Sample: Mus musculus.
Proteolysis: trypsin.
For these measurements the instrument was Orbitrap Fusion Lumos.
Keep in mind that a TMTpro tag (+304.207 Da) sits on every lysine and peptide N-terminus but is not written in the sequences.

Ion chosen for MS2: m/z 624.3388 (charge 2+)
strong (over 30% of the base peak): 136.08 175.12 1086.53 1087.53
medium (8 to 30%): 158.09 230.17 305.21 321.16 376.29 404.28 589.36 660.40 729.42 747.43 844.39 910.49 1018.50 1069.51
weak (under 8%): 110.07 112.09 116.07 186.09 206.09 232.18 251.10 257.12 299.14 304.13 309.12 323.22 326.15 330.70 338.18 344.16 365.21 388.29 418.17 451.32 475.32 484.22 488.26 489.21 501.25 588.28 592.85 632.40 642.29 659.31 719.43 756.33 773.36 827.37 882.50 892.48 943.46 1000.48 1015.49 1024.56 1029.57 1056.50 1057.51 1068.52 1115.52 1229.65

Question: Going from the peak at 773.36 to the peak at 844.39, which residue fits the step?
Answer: The distance between the peaks is 71.03, which fits the residue mass of alanine (A), 71.04.

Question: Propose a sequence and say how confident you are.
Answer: VANASYYR (confidence 99%)

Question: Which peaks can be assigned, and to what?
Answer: 175.12 (y1 +R), 338.18 (y2 +Y), 501.25 (y3 +Y), 588.28 (y4 +S), 659.31 (y5 +A), 773.36 (y6 +N), 844.39 (y7 +A), 404.28 (b1 +V), 475.32 (b2 +A), 589.36 (b3 +N), 660.40 (b4 +A), 747.43 (b5 +S), 910.49 (b6 +Y), 158.09 (y1-NH3), 321.16 (y2-NH3), 484.22 (y3-NH3), 642.29 (y5-NH3), 756.33 (y6-NH3), 827.37 (y7-NH3), 729.42 (b5-H2O), 892.48 (b6-H2O), 376.29 (a1), 632.40 (a4), 719.43 (a5), 882.50 (a6), 186.09 (internal AN), 251.10 (internal SY), 257.12 (internal ANA), 344.16 (internal ANAS), 112.09 (immonium R-NH3), 136.08 (immonium Y), 305.21 (whole tag)

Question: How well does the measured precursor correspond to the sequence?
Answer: That is an error of 0.0 ppm, since the calculated m/z is 624.3388.

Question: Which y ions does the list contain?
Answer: y1, y2, y3, y4, y5, y6 and y7.

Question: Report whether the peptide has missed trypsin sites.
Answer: Zero.

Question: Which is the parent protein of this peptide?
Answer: U2 snRNP-associated SURP motif-containing protein (U2surp, Q6NV83), residues 609 to 616.